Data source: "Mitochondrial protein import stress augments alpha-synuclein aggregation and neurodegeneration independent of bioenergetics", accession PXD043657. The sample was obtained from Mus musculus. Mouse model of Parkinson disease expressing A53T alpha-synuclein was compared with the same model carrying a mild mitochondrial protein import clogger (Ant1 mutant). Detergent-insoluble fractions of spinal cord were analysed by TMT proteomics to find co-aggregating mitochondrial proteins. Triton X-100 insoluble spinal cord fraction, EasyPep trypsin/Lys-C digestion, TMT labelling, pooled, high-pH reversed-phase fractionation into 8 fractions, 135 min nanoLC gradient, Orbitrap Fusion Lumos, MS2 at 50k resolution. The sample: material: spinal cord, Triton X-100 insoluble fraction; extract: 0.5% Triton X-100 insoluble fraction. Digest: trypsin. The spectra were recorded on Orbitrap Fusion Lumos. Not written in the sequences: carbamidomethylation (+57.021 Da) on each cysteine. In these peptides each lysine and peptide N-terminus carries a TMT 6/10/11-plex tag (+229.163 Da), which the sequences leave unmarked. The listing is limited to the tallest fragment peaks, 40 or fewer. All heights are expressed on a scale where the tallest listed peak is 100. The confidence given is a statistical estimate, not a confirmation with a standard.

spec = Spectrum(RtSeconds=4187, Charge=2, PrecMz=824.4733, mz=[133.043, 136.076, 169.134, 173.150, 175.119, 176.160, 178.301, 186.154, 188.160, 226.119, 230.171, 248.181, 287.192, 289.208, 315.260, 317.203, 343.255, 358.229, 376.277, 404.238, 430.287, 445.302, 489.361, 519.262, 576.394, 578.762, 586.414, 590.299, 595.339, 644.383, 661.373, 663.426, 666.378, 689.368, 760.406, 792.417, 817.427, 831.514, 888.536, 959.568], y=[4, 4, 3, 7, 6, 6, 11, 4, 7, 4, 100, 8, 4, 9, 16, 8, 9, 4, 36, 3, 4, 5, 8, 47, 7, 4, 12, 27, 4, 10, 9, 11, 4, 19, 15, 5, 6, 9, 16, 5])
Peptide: SSDAVAGPASSLK (near certain)
Mods: only the fixed ones; Monoisotopic mass: 1646.9245 Da; Cleavages seen: 11 of 12
What each peak is: int AGP (226.119), tag ion (230.171), a(1) (289.208), b(1) (317.203), y(1) (376.277), b(2) (404.238), y(2) (489.361), b(3) (519.262), y(3) (576.394), b(4) (590.299), a(5) (661.373), y(4) (663.426), y(12)^2 (666.378), b(5) (689.368), b(6) (760.406), b(7) (817.427), y(6) (831.514), y(7) (888.536), y(8) (959.568)